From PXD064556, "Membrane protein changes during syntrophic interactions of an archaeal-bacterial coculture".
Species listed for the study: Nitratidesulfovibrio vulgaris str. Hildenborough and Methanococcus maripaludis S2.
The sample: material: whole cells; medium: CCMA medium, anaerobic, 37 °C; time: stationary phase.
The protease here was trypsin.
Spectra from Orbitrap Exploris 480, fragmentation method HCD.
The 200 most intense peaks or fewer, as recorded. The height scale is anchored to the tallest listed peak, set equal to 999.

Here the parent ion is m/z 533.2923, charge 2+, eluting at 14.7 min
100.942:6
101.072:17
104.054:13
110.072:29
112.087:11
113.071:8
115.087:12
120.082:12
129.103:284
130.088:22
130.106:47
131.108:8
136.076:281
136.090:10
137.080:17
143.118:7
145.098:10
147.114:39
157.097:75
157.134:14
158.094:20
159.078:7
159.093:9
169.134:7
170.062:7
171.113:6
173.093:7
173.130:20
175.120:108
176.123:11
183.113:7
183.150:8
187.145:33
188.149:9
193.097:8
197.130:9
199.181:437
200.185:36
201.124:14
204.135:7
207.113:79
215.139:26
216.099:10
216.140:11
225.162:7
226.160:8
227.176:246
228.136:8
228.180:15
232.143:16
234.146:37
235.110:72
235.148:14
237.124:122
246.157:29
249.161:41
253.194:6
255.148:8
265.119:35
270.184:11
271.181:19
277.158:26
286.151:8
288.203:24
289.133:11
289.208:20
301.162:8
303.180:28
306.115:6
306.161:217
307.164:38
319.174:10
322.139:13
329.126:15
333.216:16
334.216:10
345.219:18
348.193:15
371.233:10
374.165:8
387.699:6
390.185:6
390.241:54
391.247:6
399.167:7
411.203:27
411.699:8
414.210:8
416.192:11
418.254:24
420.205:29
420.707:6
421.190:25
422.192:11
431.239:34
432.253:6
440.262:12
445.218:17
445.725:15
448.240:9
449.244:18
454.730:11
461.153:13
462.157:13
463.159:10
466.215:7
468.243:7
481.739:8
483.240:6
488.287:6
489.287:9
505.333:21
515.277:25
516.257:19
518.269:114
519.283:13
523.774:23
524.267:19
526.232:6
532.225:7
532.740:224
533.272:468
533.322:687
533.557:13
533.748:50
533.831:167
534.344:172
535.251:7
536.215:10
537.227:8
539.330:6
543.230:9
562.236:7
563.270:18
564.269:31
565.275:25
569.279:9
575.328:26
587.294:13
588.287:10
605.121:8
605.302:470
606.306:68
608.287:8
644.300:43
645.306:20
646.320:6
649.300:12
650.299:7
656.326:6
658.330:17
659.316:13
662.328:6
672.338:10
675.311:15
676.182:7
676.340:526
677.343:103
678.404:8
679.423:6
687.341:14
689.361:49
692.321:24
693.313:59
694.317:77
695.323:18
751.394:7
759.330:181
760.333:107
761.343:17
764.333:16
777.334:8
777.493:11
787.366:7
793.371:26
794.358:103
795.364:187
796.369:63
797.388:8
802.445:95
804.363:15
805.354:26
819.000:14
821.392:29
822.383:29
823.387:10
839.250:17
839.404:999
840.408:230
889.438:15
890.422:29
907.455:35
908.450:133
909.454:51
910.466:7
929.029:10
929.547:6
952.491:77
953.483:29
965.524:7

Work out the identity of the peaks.
175.120: y1 | 232.143: y2 | 303.180: y3 | 431.239: y4 | 518.269: y5 | 605.302: y6 | 676.340: y7 | 839.404: y8 | 420.205: y8++ | 952.491: y9 | 227.176: b2 | 390.241: b3 | 158.094: y1-NH3 | 286.151: y3-NH3 | 414.210: y4-NH3 | 587.294: y6-H2O | 658.330: y7-H2O | 659.316: y7-NH3 | 821.392: y8-H2O | 822.383: y8-NH3 | 411.203: y8-H2O++ | 199.181: a2 | 159.078: internal AS | 207.113: internal YA-CO | 216.099: internal SQ | 235.110: internal YA | 249.161: internal LY-CO | 277.158: internal LY | 322.139: internal YAS | 348.193: internal LYA | 101.072: immonium Q | 112.087: immonium R-NH3 | 136.076: immonium Y | 137.080: immonium Y iso1 | 176.123: y1 iso1 | 200.185: a2 iso1 | 228.180: b2 iso1 | 391.247: b3 iso1 | 420.707: y8++ iso1 | 606.306: y6 iso1 | 677.343: y7 iso1 | 823.387: y8-NH3 iso1 | 840.408: y8 iso1

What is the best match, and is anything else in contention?
LLYASSQAGR
Match confidence: high, 99%
Alternatives: none in contention
Probably co-isolated: GVLTEDDVSK, 2+, precursor 531.77. Ions: 147.114: y1 | 157.097: b2 | 234.146: y2 | 270.184: b3 | 333.216: y3 | 371.233: b4 | 448.240: y4 | 563.270: y5